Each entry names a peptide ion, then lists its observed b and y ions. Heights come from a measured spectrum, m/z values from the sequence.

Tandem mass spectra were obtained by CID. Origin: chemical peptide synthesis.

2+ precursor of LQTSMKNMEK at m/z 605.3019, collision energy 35
242.150 19 b2
276.155 2 y2
325.171 3 y5 2+
343.198 7 b3
345.186 2 b6 2+
390.691 2 y6 2+
402.208 1 b7 2+
407.196 3 y3
430.230 2 b4
434.207 2 y7 2+
467.728 4 b8 2+
484.731 36 y8 2+
521.239 13 y4
532.249 3 b9 2+
548.760 20 y9 2+
561.270 8 b5
649.334 10 y5
689.365 3 b6
780.374 11 y6
803.408 3 b7
867.406 29 y7
934.448 7 b8
968.454 100 y8
1063.491 25 b9
1096.513 1 y9

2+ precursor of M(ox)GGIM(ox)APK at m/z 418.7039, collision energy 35
147.113 13 y1
205.064 49 b2
231.623 1 y4 2+
244.166 68 y2
262.086 27 b3
288.165 6 y5 2+
315.203 61 y3
316.675 15 y6 2+
345.186 12 y7 2+
375.170 34 b4
462.238 100 y4
522.205 30 b5
575.322 68 y5
593.242 33 b6
632.344 77 y6
689.365 67 y7
690.295 38 b7

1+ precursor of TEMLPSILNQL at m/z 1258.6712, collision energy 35
362.138 1 b3
374.203 1 y3
475.222 3 b4
487.287 2 y4
572.275 2 b5
600.372 4 y5
659.307 2 b6
687.404 1 y6
772.391 19 b7
784.456 100 y7
885.475 17 b8
897.540 29 y8
999.518 13 b9
1028.581 15 y9
1127.577 59 b10
1157.623 1 y10

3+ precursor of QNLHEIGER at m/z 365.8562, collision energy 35
175.119 70 y1
181.095 8 y3 2+
237.637 7 y4 2+
243.109 8 b2
247.130 5 b4 2+
304.162 15 y2
311.651 15 b5 2+
356.193 31 b3
361.183 100 y3
368.193 1 b6 2+
370.688 19 y6 2+
396.704 2 b7 2+
427.230 60 y7 2+
461.225 9 b8 2+
474.267 31 y4
484.251 14 y8 2+
493.252 7 b4
603.310 13 y5
622.294 3 b5

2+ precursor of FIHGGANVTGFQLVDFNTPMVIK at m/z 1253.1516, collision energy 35
359.265 1 y3
398.219 4 b3
455.240 2 b4
490.306 1 y4
512.262 2 b5
551.277 1 b11 2+
583.299 8 b6
587.359 23 y5
688.406 7 y6
697.342 10 b7
721.383 1 b14 2+
796.410 33 b8
802.449 10 y7
852.431 2 b16 2+
855.450 1 y15 2+
897.458 13 b9
909.452 1 b17 2+
949.518 43 y8
954.479 8 b10
959.976 3 b18 2+
962.006 1 y17 2+
997.524 1 y18 2+
1008.502 1 b19 2+
1026.035 1 y19 2+
1054.546 5 y20 2+
1064.544 52 y9
1074.023 5 b20 2+
1101.548 24 b11
1123.075 100 y21 2+
1123.557 100 b21 2+
1163.613 19 y10
1180.099 8 b22 2+
1229.606 22 b12
1276.697 17 y11
1342.690 14 b13
1404.755 14 y12
1441.759 40 b14
1551.824 9 y13
1556.786 39 b15
1608.845 30 y14
1703.854 11 b16
1709.893 46 y15
1808.962 13 y16
1817.897 10 b17
1918.945 17 b18
1923.004 12 y17
1994.042 3 y18

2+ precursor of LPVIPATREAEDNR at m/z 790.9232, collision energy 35
289.162 48 y2
310.213 8 b3
404.189 6 y3
423.297 3 b4
445.210 1 y7 2+
489.293 1 b9 2+
495.734 1 y8 2+
520.349 1 b5
531.252 1 y9 2+
533.231 1 y4
579.779 5 y10 2+
589.332 1 b11 2+
591.386 1 b6
604.269 8 y5
636.321 4 y11 2+
646.846 1 b12 2+
685.855 2 y12 2+
692.434 1 b7
733.311 4 y6
734.381 7 y13 2+
848.535 2 b8
889.412 1 y7
977.578 7 b9
990.460 1 y8
1048.615 1 b10
1061.497 1 y9
1158.550 7 y10
1177.658 12 b11
1271.634 1 y11
1292.684 100 b12
1370.702 1 y12
1406.727 4 b13
1467.755 1 y13

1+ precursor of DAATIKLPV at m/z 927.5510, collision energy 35
258.108 1 b3
328.223 1 y3
359.156 2 b4
456.318 4 y4
472.240 9 b5
569.402 1 y5
600.335 9 b6
670.450 1 y6
713.419 100 b7
741.487 1 y7
810.472 4 b8
812.524 4 y8

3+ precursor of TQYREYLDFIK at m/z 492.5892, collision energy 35
147.113 4 y1
204.136 1 y3 2+
230.114 91 b2
260.197 3 y2
261.650 2 y4 2+
275.143 7 b4 2+
318.192 6 y5 2+
339.664 11 b5 2+
393.177 5 b3
399.723 7 y6 2+
407.265 94 y3
421.196 27 b6 2+
464.245 24 y7 2+
477.738 10 b7 2+
522.292 64 y4
535.251 20 b8 2+
542.295 38 y8 2+
549.278 3 b4
608.785 10 b9 2+
635.376 61 y5
665.327 4 b10 2+
678.321 12 b5
687.856 100 y10 2+
798.440 11 y6
841.384 17 b6
927.482 5 y7
954.468 1 b7
1069.495 2 b8
1216.563 4 b9

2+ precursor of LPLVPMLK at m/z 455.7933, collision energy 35
147.113 1 y1
211.144 6 b2
244.649 1 y4 2+
260.197 1 y2
294.183 1 y5 2+
324.228 2 b3
350.725 1 y6 2+
391.237 1 y3
399.251 100 y7 2+
423.297 4 b4
488.290 13 y4
520.349 1 b5
587.359 8 y5
651.390 1 b6
700.443 25 y6
764.474 2 b7
797.495 7 y7

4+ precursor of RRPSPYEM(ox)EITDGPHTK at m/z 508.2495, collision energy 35
147.113 1 y1
157.108 1 b2 2+
166.436 1 b4 3+
180.436 1 y5 3+
193.113 1 y3 2+
241.640 1 y4 2+
248.160 3 y2
249.151 1 b4 2+
252.461 1 y7 3+
253.142 1 b6 3+
270.150 8 y5 2+
290.156 1 y8 3+
296.156 1 b7 3+
297.677 1 b5 2+
313.210 1 b2
327.664 2 y6 2+
333.170 1 y9 3+
345.168 9 b8 3+
378.188 7 y7 2+
379.209 5 b6 2+
382.182 2 y10 3+
385.219 2 y3
425.196 1 y11 3+
425.877 6 b10 3+
434.730 6 y8 2+
443.730 15 b7 2+
459.559 9 b11 3+
479.550 1 y12 3+
482.272 6 y4
497.294 5 b4
511.901 1 y13 3+
517.248 13 b8 2+
539.294 10 y5
572.769 2 y10 2+
573.263 4 y15 3+
581.769 100 b9 2+
594.946 6 b15 3+
625.297 1 y16 3+
628.628 2 b16 3+
637.290 1 y11 2+
638.311 19 b10 2+
654.321 16 y6
688.835 2 b11 2+
718.822 1 y12 2+
746.348 14 b12 2+
755.368 36 y7
757.410 5 b6
767.348 1 y13 2+
774.859 2 b13 2+
823.386 1 b14 2+
859.391 1 y15 2+
868.452 2 y8
886.453 1 b7
937.441 1 y16 2+
942.439 1 b16 2+
997.495 1 y9
1162.531 1 b9